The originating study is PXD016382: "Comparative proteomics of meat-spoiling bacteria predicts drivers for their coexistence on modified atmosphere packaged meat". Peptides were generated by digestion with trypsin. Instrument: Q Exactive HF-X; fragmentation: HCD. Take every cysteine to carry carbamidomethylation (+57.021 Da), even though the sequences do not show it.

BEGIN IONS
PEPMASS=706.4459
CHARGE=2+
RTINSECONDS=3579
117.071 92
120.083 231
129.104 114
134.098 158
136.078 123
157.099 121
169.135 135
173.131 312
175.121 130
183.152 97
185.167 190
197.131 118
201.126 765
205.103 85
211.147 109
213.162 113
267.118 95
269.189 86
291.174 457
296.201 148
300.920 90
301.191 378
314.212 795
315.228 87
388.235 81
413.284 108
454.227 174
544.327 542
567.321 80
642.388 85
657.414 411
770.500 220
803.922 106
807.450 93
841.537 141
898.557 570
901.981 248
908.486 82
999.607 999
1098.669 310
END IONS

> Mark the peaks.
175.121: y1, 388.235: y3, 544.327: y5, 657.414: y6, 770.500: y7, 841.537: y8, 898.557: y9, 999.607: y10, 1098.669: y11, 201.126: b2, 314.212: b3, 413.284: b4, 642.388: b7, 296.201: b3-H2O, 173.131: a2, 129.104: internal GV-CO, 157.099: internal GV, 185.167: internal LV-CO, 213.162: internal LV

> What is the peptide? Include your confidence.
1) SLLVTGAILGVNVR	0.99

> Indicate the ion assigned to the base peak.
The peak at m/z 999.607 is y10: the last 10 residues (TGAILGVNVR), charge 1+.

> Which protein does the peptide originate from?
Ornithine carbamoyltransferase (argF, A0AAW8R9Z6, Carnobacterium divergens), residues 172 to 185; the same sequence is also encoded elsewhere (other genes: 1).